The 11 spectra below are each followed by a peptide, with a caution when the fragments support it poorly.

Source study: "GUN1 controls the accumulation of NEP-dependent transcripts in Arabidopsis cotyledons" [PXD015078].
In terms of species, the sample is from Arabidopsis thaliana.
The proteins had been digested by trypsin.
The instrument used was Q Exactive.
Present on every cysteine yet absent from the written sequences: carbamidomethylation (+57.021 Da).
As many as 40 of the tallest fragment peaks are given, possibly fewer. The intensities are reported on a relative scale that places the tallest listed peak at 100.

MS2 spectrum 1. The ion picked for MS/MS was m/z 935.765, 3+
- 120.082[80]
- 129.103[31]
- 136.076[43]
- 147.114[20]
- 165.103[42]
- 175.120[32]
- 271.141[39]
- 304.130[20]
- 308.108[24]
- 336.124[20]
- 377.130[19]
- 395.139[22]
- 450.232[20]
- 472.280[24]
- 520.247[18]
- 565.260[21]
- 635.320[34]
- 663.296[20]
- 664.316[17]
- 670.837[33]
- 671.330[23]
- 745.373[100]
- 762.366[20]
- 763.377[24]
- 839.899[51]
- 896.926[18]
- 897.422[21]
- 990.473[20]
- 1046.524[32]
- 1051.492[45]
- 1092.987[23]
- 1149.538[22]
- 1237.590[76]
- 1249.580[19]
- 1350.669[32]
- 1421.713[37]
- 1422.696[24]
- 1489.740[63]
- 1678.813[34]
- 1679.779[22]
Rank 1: FCSLLDNYNPNEGYKEVVTEEER (90%)
Explained intensity: 36%
Backbone bonds with an ion: 10 of 22
Fragment ions:
120.08	imm(F)
136.08	imm(Y)
175.12	y1
308.11	b2
377.13	b3-H2O
395.14	b3
663.30	y5
762.37	y6
839.90	y14++
896.93	y15++
897.42	y15++ M+1
990.47	y8
1092.99	y18++
1149.54	y19++
1249.58	y21++
1678.81	y14

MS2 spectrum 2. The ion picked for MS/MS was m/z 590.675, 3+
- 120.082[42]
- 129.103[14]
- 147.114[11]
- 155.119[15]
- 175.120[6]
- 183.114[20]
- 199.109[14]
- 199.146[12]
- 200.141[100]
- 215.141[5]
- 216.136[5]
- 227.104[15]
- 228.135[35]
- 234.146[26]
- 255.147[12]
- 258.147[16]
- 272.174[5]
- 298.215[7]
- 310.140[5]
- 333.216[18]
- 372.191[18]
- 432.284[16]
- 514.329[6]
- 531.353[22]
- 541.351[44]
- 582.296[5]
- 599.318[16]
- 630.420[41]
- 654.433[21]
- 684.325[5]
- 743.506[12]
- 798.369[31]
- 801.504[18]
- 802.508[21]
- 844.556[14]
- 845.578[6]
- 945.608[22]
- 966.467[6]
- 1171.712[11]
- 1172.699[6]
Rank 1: NISGLNPETTLVVVVSK (99%)
Explained intensity: 64%
Backbone bonds with an ion: 12 of 16
Fragment ions:
129.10	y1-H2O
147.11	y1
199.11	int. PE-CO
199.15	int. VV
200.14	a2
215.14	int. TL
216.14	y2-H2O
227.10	int. PE
228.14	b2
234.15	y2
258.15	int. ISG
298.22	int. VVV
333.22	y3
372.19	b4
432.28	y4
514.33	y5-NH3
531.35	y5
582.30	b6-NH3
599.32	b6
630.42	y6
743.51	y7
844.56	y8
945.61	y9
1171.71	y11

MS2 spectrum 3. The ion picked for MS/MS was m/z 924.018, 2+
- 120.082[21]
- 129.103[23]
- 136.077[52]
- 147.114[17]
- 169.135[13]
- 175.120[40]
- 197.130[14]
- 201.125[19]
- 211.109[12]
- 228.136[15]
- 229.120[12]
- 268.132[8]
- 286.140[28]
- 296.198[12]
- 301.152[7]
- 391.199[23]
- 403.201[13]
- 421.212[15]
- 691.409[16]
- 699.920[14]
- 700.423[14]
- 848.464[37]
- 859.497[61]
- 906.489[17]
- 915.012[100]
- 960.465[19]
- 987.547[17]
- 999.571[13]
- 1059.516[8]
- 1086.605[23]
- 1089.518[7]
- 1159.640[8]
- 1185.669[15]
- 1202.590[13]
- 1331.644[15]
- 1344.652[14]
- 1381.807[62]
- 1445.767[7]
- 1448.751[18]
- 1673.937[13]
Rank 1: EVGYPVVVRPSYVLGGR (90%)
Explained intensity: 70%
Backbone bonds with an ion: 6 of 16
Fragment ions:
136.08	imm(Y)
169.14	int. PV-CO
175.12	y1
197.13	int. PV
201.13	a2
211.11	b2-H2O
228.14	int. LGG
229.12	b2
268.13	b3-H2O
286.14	b3
296.20	int. PVV
691.41	y13-NH3++
699.92	y13++
700.42	y13++ M+1
848.46	y8
859.50	y16++
915.01	precursor-H2O++
987.55	y9-NH3
999.57	b9
1086.61	y10-NH3
1185.67	y11-NH3
1381.81	y13-NH3

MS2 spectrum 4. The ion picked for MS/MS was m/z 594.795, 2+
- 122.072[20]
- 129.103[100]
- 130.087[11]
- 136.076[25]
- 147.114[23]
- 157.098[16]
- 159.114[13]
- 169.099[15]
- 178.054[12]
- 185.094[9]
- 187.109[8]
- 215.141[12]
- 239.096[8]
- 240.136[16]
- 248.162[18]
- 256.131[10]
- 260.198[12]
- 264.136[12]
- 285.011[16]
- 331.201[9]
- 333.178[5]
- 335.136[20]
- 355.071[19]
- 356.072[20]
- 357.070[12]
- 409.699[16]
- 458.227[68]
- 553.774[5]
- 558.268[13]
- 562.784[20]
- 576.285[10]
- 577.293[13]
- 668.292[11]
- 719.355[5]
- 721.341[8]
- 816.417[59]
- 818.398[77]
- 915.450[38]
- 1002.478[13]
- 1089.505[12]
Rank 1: VSSPPQSEETK (99%)
Explained intensity: 58%
Backbone bonds with an ion: 7 of 10
Fragment ions:
129.10	y1-H2O
130.09	y1-NH3
147.11	y1
157.10	int. SP-CO
159.11	a2
169.10	b2-H2O
185.09	int. SP
187.11	b2
248.16	y2
256.13	b3-H2O
409.70	y7++
458.23	y8++
668.29	int. PPQSEE
721.34	y6
818.40	y7
915.45	y8
1002.48	y9
1089.51	y10

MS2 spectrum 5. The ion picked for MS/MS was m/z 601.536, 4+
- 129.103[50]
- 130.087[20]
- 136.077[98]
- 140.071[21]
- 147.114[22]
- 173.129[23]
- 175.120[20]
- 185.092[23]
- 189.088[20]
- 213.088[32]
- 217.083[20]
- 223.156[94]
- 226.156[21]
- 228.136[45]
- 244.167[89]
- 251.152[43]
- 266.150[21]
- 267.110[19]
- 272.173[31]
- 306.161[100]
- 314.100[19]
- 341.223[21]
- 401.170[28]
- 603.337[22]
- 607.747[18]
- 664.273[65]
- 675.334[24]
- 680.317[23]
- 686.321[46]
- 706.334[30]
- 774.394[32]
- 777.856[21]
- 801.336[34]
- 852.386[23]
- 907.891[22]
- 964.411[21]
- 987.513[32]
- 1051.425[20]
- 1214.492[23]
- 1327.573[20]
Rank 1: ETVQELYEHSAEYEGKHEPK (60%)
Fragment ions:
129.10	y1-H2O
130.09	y1-NH3
136.08	imm(Y)
147.11	y1
213.09	b2-H2O
226.16	y2-H2O
244.17	y2
706.33	y12++
852.39	y14++

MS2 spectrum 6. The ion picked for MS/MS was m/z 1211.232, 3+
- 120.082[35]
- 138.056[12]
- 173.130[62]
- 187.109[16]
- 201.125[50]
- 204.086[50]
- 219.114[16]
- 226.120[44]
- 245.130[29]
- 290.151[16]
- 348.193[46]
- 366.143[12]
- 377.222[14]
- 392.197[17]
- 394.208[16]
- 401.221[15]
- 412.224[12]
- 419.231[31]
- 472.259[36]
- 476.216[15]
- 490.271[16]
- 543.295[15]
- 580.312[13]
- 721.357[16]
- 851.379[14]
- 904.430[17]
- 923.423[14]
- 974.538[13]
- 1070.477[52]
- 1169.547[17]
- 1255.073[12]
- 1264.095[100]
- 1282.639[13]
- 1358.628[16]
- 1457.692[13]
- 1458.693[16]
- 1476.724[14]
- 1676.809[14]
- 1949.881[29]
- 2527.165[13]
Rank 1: TVFAAADADGSVPFFWGTDAEGHLVFSDNTEMVK (90%)
Explained intensity: 75%
Backbone bonds with an ion: 14 of 33
From protein: DUF3700 domain-containing protein (At5g43830, A0A178U6D3)
Fragment ions:
120.08	imm(F)
173.13	a2
187.11	int. SV
201.13	b2
219.11	int. FA
245.13	int. PF
290.15	int. FAA
348.19	b3
377.22	y3
392.20	int. PFF
401.22	b4-H2O
419.23	b4
472.26	b5-H2O
490.27	b5
543.30	b6-H2O
721.36	y6
923.42	y8
1070.48	y9
1169.55	y10
1255.07	y22-H2O++
1264.10	y22++
1282.64	y11
1458.69	y13-H2O
1476.72	y13
1676.81	y15
1949.88	y18
2527.17	y22

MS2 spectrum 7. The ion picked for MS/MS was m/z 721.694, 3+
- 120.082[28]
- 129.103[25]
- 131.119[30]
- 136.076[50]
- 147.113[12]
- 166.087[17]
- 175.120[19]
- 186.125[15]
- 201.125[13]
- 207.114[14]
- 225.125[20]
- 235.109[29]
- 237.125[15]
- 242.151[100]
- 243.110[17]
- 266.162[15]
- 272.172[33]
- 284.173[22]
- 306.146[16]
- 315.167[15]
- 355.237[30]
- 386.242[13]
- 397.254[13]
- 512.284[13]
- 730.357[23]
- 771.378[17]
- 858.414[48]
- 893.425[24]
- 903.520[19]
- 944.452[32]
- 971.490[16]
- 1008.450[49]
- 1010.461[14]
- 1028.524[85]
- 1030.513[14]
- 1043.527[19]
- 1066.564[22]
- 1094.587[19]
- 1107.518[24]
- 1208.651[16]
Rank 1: IQLLNQTNMVDYAM[Oxidation]DIHK (99%)
Explained intensity: 46%
Backbone bonds with an ion: 10 of 17
From protein: Eukaryotic translation initiation factor 3 subunit E (TIF3E1, Q9C5Z3)
Fragment ions:
129.10	y1-H2O
136.08	imm(Y)
147.11	y1
225.13	b2-NH3
242.15	b2
266.16	y2-H2O
284.17	y2
355.24	b3
397.25	y3
512.28	y4
730.36	y6
893.43	y7
944.45	y8-CH4SO
1008.45	y8
1043.53	y9-CH4SO
1107.52	y9

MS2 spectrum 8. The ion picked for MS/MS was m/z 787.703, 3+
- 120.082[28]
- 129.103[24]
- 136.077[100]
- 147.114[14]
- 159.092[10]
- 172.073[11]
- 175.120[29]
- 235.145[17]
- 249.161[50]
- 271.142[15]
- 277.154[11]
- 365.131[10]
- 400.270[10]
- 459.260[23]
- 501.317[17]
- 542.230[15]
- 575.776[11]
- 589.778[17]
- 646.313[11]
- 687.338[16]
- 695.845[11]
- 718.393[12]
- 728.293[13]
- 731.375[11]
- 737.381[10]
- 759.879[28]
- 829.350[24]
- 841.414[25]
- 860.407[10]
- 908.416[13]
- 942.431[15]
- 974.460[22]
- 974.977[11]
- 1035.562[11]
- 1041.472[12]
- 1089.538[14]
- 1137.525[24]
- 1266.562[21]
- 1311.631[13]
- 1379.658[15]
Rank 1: YINGVACGFLEYNEDDTPKR (99%)
Explained intensity: 51%
Backbone bonds with an ion: 10 of 19
Fragment ions:
120.08	imm(F)
136.08	imm(Y)
172.07	int. NG
175.12	y1
249.16	a2
271.14	int. NGV
277.15	b2
365.13	int. CGF
400.27	y3
501.32	y4
731.38	y6
860.41	y7
974.46	y8
1137.53	y9
1266.56	y10
1379.66	y11

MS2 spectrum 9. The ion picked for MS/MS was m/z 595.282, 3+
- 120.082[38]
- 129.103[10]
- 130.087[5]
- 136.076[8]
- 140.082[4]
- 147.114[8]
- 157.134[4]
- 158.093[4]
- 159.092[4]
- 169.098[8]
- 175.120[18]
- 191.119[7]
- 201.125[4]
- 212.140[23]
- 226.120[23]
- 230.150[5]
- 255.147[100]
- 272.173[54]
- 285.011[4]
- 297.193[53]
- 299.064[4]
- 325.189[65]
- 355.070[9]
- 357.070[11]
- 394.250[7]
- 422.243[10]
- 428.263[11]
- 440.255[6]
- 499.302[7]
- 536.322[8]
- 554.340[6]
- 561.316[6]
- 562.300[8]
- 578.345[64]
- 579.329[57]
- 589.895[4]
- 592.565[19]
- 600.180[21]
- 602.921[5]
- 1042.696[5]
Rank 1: NDDFPEPSSYMQLLK (60%)
Fragment ions:
120.08	imm(F)
129.10	y1-H2O
130.09	y1-NH3
136.08	imm(Y)
147.11	y1

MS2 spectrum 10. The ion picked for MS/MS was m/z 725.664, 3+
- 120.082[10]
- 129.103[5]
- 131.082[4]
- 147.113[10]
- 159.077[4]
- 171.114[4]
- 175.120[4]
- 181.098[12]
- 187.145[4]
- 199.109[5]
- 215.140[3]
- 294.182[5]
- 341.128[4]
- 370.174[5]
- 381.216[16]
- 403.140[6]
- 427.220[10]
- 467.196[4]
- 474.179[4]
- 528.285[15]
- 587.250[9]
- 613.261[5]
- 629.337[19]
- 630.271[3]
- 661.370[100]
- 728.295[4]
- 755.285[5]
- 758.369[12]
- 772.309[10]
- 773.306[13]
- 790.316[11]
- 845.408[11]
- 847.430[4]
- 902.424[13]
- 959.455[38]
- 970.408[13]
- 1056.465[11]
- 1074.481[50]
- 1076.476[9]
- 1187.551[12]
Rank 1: GTGTANQCPTIDGGSETFSFK (99%)
Explained intensity: 68%
Backbone bonds with an ion: 13 of 20
Fragment ions:
120.08	imm(F)
129.10	y1-H2O
131.08	a2
147.11	y1
159.08	b2
171.11	int. PT-CO
181.10	int. PT-H2O
187.15	int. TI-CO
199.11	int. PT
215.14	int. TI
294.18	y2
370.17	b5-H2O
381.22	y3
403.14	int. NQC
427.22	int. PTID
474.18	int. ANQC
528.29	y4
613.26	b7-NH3
629.34	y5
758.37	y6
772.31	b8-H2O
790.32	b8
845.41	y7
902.42	y8
959.46	y9
970.41	b10-H2O
1056.47	y10-H2O
1074.48	y10
1187.55	y11

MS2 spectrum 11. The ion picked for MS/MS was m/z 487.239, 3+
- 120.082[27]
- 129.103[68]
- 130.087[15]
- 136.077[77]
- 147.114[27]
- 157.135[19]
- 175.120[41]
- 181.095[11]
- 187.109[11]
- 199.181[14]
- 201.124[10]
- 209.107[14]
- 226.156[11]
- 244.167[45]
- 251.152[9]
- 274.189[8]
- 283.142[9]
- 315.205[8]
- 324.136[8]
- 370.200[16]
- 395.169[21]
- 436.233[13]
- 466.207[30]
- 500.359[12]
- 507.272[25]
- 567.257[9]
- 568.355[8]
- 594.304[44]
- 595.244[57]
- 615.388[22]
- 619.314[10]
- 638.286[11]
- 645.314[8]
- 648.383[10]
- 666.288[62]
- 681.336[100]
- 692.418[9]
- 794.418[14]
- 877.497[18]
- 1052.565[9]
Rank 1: HADAAEALSSANFR (99%)
Explained intensity: 51%
Backbone bonds with an ion: 11 of 13
Fragment ions:
120.08	imm(F)
175.12	y1
201.12	int. LS
209.11	b2
324.14	b3
395.17	b4
436.23	y3
466.21	b5
507.27	y4
567.26	a6
594.30	y5
595.24	b6
666.29	b7
681.34	y6
794.42	y7